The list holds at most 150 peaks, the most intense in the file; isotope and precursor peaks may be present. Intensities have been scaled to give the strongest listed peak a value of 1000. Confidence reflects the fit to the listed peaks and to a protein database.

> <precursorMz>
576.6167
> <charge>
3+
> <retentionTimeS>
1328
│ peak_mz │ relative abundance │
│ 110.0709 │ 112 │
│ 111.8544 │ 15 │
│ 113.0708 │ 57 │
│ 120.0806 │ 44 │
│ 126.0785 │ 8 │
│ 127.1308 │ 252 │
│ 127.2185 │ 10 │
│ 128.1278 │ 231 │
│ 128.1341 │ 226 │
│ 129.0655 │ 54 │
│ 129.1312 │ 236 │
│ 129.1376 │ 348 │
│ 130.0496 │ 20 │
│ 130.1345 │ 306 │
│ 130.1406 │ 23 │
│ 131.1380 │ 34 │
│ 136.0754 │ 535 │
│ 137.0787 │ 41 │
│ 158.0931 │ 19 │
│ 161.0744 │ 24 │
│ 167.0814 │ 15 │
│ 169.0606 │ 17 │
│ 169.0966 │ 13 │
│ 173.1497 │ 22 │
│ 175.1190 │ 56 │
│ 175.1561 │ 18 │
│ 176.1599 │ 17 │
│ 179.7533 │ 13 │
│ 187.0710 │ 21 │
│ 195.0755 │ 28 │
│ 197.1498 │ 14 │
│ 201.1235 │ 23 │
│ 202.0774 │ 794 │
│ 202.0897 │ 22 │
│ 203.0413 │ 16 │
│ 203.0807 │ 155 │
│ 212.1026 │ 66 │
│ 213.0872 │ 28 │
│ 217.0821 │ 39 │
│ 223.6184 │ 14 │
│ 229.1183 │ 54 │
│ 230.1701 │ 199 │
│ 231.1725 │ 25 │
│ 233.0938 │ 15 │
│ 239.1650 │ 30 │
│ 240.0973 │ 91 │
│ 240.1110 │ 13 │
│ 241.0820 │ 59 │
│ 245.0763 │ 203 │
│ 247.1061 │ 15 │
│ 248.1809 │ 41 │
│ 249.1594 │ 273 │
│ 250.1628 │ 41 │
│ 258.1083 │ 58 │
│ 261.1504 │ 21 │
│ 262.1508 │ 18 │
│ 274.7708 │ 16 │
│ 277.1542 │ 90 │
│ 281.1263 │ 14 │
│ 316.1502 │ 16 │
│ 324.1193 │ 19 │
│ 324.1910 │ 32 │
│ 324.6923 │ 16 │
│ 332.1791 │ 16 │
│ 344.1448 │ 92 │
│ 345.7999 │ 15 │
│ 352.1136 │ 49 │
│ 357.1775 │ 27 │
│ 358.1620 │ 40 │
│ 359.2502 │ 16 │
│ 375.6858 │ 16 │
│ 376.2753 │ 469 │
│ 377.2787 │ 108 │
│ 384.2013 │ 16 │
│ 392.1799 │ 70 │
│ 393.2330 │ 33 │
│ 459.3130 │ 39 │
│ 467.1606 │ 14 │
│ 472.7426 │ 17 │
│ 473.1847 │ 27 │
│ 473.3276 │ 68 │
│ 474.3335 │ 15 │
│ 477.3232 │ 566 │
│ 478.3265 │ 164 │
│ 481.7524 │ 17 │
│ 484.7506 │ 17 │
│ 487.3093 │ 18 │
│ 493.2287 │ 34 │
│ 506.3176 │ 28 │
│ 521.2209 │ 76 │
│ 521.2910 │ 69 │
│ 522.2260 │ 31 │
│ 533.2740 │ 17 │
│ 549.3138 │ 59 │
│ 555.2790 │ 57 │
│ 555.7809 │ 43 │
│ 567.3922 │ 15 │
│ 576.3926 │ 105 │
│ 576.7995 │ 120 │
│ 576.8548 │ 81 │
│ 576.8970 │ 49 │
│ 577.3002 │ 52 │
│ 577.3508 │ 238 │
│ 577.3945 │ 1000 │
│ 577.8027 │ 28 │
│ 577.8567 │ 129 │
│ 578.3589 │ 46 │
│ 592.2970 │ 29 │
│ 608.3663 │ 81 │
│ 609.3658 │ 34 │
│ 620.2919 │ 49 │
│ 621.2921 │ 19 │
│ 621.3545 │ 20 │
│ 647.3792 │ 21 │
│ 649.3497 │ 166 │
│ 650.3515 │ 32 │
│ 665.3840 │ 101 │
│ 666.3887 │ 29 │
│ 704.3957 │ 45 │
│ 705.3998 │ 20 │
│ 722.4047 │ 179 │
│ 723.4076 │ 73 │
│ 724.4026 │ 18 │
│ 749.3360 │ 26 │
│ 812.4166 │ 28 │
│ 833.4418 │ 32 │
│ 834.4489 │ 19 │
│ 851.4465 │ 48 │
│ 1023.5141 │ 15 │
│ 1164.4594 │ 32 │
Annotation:
| m/z | ion |
|---|---|
| 127.1308 | tag reporter |
| 128.1278 | tag reporter |
| 128.1341 | tag reporter |
| 129.1312 | tag reporter |
| 129.1376 | tag reporter |
| 130.1345 | tag reporter |
| 130.1406 | tag reporter |
| 131.1380 | tag reporter |
| 136.0754 | immonium Y |
| 137.0787 | immonium Y iso1 |
| 169.0606 | internal-EG-H2O |
| 187.0710 | internal-EG |
| 201.1235 | internal-ID-CO |
| 217.0821 | internal-DE-CO |
| 229.1183 | internal-ID |
| 230.1701 | intact tag |
| 231.1725 | intact tag iso1 |
| 233.0938 | internal-MT |
| 239.1650 | y2^2 |
| 240.0973 | internal-EQ-H2O |
| 245.0763 | internal-DE |
| 249.1594 | a2 |
| 250.1628 | a2 iso1 |
| 258.1083 | internal-EQ |
| 277.1542 | b2 |
| 324.1910 | y4-H2O^2 |
| 324.6923 | y4-H2O^2 iso1 |
| 344.1448 | internal-DEV |
| 357.1775 | internal-VEQ |
| 358.1620 | internal-IDE |
| 359.2502 | y1-NH3 |
| 376.2753 | y1 |
| 377.2787 | y1 iso1 |
| 392.1799 | b3 |
| 459.3130 | y2-H2O |
| 473.1847 | internal-DEVE |
| 477.3232 | y2 |
| 478.3265 | y2 iso1 |
| 493.2287 | a4 |
| 521.2209 | b4 |
| 522.2260 | b4 iso1 |
| 592.2970 | a5 |
| 608.3663 | y3 |
| 609.3658 | y3 iso1 |
| 620.2919 | b5 |
| 621.2921 | b5 iso1 |
| 647.3792 | y4-H2O |
| 665.3840 | y4 |
| 666.3887 | y4 iso1 |
| 704.3957 | y5-H2O |
| 705.3998 | y5-H2O iso1 |
| 722.4047 | y5 |
| 723.4076 | y5 iso1 |
| 749.3360 | b6 |
| 833.4418 | y6-H2O |
| 834.4489 | y6-H2O iso1 |
| 851.4465 | y6 |
Candidate: YIDEVEQEGGMTK[TMT6plex] (99%)
Modifications: a TMT 6/10/11-plex tag on K13
Chemical formula: C71[13C]4H119N16[15N]O27S
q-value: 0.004

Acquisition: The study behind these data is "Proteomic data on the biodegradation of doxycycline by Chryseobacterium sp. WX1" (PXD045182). Organism of origin: Chryseobacterium sp. P567. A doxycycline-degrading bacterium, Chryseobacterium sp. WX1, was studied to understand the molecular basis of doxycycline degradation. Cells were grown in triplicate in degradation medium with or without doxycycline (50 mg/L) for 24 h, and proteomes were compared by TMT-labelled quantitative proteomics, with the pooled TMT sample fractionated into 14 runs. Sample details: strain: WX1; material: cells; time: 24 h; medium: doxycycline degradation medium. The peptides result from digestion with trypsin. Acquired on Orbitrap Exploris 480 with HCD.